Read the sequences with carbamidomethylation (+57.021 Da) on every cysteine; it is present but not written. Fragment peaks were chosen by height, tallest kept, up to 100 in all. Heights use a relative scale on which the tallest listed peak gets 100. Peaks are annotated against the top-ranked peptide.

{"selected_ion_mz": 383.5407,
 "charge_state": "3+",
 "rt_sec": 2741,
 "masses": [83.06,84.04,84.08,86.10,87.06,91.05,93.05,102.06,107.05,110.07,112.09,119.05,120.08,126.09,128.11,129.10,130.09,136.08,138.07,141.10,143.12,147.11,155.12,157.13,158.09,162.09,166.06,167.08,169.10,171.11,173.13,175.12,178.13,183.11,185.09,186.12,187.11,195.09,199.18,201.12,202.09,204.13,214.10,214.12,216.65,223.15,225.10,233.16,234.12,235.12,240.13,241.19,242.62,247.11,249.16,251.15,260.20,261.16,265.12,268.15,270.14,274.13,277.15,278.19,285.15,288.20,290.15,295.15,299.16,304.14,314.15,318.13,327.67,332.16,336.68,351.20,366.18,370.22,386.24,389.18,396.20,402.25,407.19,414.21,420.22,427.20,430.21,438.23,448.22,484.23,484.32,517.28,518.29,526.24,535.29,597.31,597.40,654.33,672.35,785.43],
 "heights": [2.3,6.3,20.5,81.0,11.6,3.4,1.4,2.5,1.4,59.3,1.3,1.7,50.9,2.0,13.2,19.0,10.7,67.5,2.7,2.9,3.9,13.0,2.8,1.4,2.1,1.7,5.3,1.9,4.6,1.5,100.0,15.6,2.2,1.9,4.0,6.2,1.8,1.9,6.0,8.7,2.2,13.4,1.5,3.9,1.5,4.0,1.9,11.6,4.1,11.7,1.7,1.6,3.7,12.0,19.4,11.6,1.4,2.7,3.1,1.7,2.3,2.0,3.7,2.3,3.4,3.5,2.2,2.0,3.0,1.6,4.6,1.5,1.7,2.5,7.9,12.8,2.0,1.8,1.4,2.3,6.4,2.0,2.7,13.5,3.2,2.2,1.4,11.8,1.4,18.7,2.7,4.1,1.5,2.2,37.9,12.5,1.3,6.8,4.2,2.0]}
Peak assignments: Imm-K-NH3 = 84.08 | Imm-L/I = 86.10 | Imm-H = 110.07 | Imm-F = 120.08 | y1-H2O = 129.10 | y1-NH3 = 130.09 | Imm-Y = 136.08 | y1 = 147.11 | internal PS-H2O = 167.08 | a2 = 173.13 | b2-H2O = 183.11 | internal PS = 185.09 | y2-H2O = 186.12 | y2-NH3 = 187.11 | b2 = 201.12 | y2 = 204.13 | internal LH-CO = 223.15 | internal HP = 235.12 | internal LY-CO = 249.16 | internal LH = 251.15 | y5++ = 268.15 | internal LY = 277.15 | internal PSF-H2O = 314.15 | y6-H2O++ = 327.67 | internal PSF = 332.16 | y6++ = 336.68 | y3 = 351.20 | internal PSFG = 389.18 | internal YLH = 414.21 | y4-H2O = 420.22 | y4 = 438.23 | y5-H2O = 517.28 | y5 = 535.29 | y6-H2O = 654.33 | y6 = 672.35 | y7 = 785.43
Candidates, best first: {"SLYLHPSFGK": 0.99}
Chemical formula: C55H81N13O14
Intensity explained: 72%
Bonds covered: 8 of 9
From protein: Toll-like receptor 5 (TLR5, O60602)
Protein's organism: Homo sapiens

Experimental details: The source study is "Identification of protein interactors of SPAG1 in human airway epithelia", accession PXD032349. In terms of species, the sample is from Homo sapiens. The proteins underwent trypsin digestion. Measured on Q Exactive HF (HCD).